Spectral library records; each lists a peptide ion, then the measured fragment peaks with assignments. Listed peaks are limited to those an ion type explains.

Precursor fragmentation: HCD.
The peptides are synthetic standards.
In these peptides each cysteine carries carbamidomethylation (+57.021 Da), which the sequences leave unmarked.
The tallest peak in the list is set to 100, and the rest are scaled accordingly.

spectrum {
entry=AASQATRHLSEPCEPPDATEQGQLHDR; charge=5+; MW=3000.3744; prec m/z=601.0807
# Product m/z	RA	Ion
110.07	50	Imm-H
115.09	22	a2
133.04	21	Imm-C(cam)
175.12	69	y1
213.09	29	internal PD
217.08	26	internal SE
230.09	23	internal PC-28
258.09	23	internal PC
284.12	21	internal PDA
290.14	21	y2
387.13	51	internal EPC
427.21	52	y3
483.23	21	y8-17(2+)
488.57	100	y13(3+)
512.27	20	b10(2+)
540.29	37	y4
567.78	32	b11-18(2+)
576.79	95	b11(2+)
578.28	21	b16(3+)
625.32	56	b12(2+)
675.31	20	y12-17(2+)
683.82	79	y12(2+)
705.33	44	b13(2+)
725.36	57	y6
732.35	88	y13(2+)
769.86	59	b14(2+)
836.39	22	y7-17
853.42	31	y7
982.48	21	y8
1152.57	54	b11
}
Estimated confidence: 99%

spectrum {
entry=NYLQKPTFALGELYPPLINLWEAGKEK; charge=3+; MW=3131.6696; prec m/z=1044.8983
# Product m/z	RA	Ion
120.08	36	Imm-F
129.10	83	y1-18
136.08	90	Imm-Y
147.11	17	y1
159.09	19	Imm-W
171.11	17	internal LG
183.15	30	internal PL-28
186.12	20	internal GK
187.07	13	internal GE
195.11	11	internal PP
199.11	17	internal PT
211.14	31	internal PL
228.13	17	internal IN
242.15	27	internal LQ
250.12	100	a2
257.16	15	internal QK
258.14	15	y2-18
278.11	58	b2
308.20	39	internal PPL
316.13	12	internal WE
328.16	11	internal PTF-18
346.17	15	internal PTF
391.20	63	b3
417.21	30	internal PTFA
421.28	28	internal PPLI
438.27	16	internal PLIN
461.27	16	y4
519.26	15	b4
530.29	19	internal PTFAL
532.31	37	y5
535.33	29	internal PPLIN
551.35	13	internal PLINL
648.40	15	internal PPLINL
661.35	23	y6
747.92	19	y13(2+)
748.42	26	y13(2+) isotope
829.42	13	y7-18
845.45	14	b7
847.42	27	y7
1063.55	16	b9
1074.55	14	y9
1075.55	15	y9 isotope
1187.65	13	y10
1397.78	13	y12
1398.79	21	y12 isotope
1494.82	26	y13
}
Estimated confidence: 99%

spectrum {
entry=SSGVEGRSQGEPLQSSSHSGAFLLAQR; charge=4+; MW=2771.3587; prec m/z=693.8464
# Product m/z	RA	Ion
110.07	90	Imm-H
120.08	28	Imm-F
129.07	40	internal GA
129.10	77	internal GV-28
147.08	62	a2
157.06	33	b2-18
157.10	13	internal GV
175.07	35	b2
175.12	53	y1
183.15	39	internal PL-28
197.10	12	internal SH-28
211.14	22	internal PL
214.08	69	b3-18
216.10	12	internal SQ
225.10	20	internal SH
232.09	21	b3
286.15	12	y2-17
339.20	20	internal PLQ
374.21	30	y3
487.30	35	y4
550.30	16	y10(2+)
600.39	20	y5
672.34	14	y13-17(2+)
680.85	14	y13(2+)
735.87	15	y14-18(2+)
736.37	26	y14-17(2+)
747.45	20	y6
801.42	13	y15(2+)
818.49	14	y7
849.95	15	y16(2+)
875.51	66	y8
962.54	100	y9
1046.49	12	a11
1074.48	21	b11
1099.60	28	y10
1186.63	18	y11
1273.68	13	y12
1360.69	20	y13
}
Estimated confidence: 99%